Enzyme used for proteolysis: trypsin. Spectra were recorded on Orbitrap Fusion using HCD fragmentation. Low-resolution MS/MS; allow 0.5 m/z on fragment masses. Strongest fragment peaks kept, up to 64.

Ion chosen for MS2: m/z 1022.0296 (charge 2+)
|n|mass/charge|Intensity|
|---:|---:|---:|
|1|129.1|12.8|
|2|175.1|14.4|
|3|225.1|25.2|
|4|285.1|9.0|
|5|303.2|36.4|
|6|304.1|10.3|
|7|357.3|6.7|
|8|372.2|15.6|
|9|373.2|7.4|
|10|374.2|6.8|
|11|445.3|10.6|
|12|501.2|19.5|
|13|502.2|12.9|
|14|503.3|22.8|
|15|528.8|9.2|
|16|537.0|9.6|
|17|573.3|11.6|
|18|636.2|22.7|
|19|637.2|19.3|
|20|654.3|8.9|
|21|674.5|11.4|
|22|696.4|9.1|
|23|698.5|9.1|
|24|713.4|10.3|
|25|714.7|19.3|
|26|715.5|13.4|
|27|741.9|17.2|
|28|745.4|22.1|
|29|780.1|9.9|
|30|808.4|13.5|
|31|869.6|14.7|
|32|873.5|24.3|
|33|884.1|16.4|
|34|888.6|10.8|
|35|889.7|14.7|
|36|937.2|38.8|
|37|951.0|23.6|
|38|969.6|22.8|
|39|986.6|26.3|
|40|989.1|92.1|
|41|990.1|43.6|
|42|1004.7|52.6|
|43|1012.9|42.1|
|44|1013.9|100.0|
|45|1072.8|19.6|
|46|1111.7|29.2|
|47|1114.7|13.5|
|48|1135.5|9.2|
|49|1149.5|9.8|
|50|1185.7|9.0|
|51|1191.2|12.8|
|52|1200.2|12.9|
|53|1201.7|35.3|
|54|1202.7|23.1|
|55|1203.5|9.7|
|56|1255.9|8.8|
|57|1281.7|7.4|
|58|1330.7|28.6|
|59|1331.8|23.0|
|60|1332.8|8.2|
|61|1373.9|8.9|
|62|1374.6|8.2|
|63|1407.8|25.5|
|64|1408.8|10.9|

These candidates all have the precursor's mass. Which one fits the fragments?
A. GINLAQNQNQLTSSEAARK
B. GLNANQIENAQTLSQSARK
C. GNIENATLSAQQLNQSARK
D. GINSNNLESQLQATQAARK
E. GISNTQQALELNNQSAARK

GINSNNLESQLQATQAARK, listed as D. b and y ions matched to peaks: 6 for A, 6 for B, 5 for C, 15 for D and 7 for E.

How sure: 99%
Fragment assignments:
129.1: y1-H2O+
285.1: b3+
303.2: y2+
357.3: y3-NH3+
372.2: b4+
374.2: y3+
445.3: y4+
573.3: y5+
674.5: y6+
696.4: b7-NH3+
713.4: b7+
745.4: y7+
873.5: y8+
937.2: y17++
986.6: y9+
1012.9: parent-H2O++
1013.9: parent-NH3++
1114.7: y10+
1201.7: y11+
1202.7: y11+ isotope
1281.7: b12-NH3+
1330.7: y12+
1331.8: y12+ isotope